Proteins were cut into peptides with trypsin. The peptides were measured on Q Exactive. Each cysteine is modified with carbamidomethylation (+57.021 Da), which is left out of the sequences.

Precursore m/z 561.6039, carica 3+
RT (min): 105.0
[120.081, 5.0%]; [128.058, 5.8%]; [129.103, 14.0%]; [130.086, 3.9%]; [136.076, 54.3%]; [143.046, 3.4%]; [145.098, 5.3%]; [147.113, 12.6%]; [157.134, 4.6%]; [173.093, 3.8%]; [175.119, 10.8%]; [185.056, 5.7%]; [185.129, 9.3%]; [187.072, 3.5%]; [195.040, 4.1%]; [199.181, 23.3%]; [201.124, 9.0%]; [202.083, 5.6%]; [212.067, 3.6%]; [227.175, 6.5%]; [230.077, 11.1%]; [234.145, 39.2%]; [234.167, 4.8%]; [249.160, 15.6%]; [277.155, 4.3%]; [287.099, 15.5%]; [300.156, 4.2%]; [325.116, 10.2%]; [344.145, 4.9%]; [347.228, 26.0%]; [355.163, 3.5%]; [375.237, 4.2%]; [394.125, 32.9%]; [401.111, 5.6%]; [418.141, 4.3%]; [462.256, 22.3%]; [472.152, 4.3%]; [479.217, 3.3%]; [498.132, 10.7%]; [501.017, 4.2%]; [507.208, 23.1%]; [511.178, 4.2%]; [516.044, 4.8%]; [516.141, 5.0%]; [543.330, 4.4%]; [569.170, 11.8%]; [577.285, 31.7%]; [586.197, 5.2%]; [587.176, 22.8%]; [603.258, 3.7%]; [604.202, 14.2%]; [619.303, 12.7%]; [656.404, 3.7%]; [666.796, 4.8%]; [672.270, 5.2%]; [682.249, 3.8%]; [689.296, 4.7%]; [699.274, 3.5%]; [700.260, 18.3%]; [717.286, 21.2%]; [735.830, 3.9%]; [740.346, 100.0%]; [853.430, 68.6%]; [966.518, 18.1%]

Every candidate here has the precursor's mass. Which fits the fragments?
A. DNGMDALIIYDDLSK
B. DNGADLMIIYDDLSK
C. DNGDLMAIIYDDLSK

Pick A, DNGMDALIIYDDLSK. Matches among the b and y ions: 13 for A, 11 for B and 11 for C.

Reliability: 99%
Peak identities: y1 +K = 147.11, y2 +S = 234.15, y3 +L = 347.23, y4 +D = 462.26, y5 +D = 577.29, y6 +Y = 740.35, y7 +I = 853.43, y8 +I = 966.52, b2 +DN = 230.08, b3 +G = 287.10, b4 +M = 418.14, b6 +DA = 604.20, b7 +L = 717.29, y1-H2O = 129.10, y1-NH3 = 130.09, b2-H2O = 212.07, b4-NH3 = 401.11, b5-NH3 = 516.14, b6-H2O = 586.20, b6-NH3 = 587.18, b7-H2O = 699.27, b7-NH3 = 700.26, a2 = 202.08, a7 = 689.30, AL-CO internal = 157.13, AL internal = 185.13, DA internal = 187.07, LI-CO internal = 199.18, LS internal = 201.12, LI internal = 227.18, IY-CO internal = 249.16, IY internal = 277.16, DAL internal = 300.16, DDL internal = 344.15, YDD internal = 394.13, IYDD internal = 507.21, immonium Y = 136.08